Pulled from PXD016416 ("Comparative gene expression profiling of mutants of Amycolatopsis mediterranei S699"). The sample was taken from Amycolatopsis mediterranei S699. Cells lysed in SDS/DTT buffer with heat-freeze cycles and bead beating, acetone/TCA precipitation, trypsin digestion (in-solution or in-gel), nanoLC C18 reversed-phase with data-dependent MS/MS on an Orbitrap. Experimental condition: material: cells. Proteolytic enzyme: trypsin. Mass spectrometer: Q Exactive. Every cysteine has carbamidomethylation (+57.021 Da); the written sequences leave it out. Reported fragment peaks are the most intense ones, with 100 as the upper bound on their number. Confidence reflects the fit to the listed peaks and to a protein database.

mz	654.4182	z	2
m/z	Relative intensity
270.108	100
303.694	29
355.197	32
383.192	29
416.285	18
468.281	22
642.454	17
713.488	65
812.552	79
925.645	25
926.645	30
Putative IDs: {"GPDLLVALLGVLK": "near certain"}
Calculated mass: 1306.8224 Da; Precursor error: -0.4 ppm; Bonds covered: 6 of 12; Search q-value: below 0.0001; Taxon: Amycolatopsis mediterranei; Stretches of unproven order: G1-D3, G10-K13
Annotation: 270.11 (b3+) | 355.20 (a4+) | 383.19 (b4+) | 416.29 (y4+) | 642.45 (y6+) | 713.49 (y7+) | 812.55 (y8+) | 925.65 (y9+)